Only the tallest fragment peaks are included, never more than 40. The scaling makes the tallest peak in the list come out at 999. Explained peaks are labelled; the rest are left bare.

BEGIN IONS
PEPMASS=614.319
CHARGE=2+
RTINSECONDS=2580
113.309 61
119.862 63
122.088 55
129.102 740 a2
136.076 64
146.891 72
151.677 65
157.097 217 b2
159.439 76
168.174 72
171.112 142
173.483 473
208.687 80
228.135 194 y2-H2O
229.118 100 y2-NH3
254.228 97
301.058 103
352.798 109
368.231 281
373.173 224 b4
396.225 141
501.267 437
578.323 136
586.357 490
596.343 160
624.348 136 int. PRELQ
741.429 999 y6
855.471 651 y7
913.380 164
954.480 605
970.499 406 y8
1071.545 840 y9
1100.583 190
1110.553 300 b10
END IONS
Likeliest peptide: GVTDNPRELQV
Confidence: 99%
Elemental formula: C51H86N16O19
Share of listed intensity explained: 54%
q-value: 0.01
Measured neutral mass: 1226.623 Da
Order not shown by the fragments: G1-V2, P6-Q10

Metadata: Species sampled: Homo sapiens. HLA-I complexes from SK-N-MC/HLA-A*02:01 cells were immunoprecipitated (bb7.2 then w6/32) and acid-eluted. Peptides were fractionated on monolithic C18 RP-HPLC into pools, then analysed label-free on an Orbitrap Fusion. Experimental condition: run type: fraction series; strain: SK-N-MC expressing HLA-A*02:01; material: cells; health: Ewing sarcoma; treatment: untreated; extract: HLA class I peptides (bb7.2 immunoprecipitation); fraction: 5. Which protease was used? None; the peptides were measured undigested. Source instrument: Orbitrap Fusion.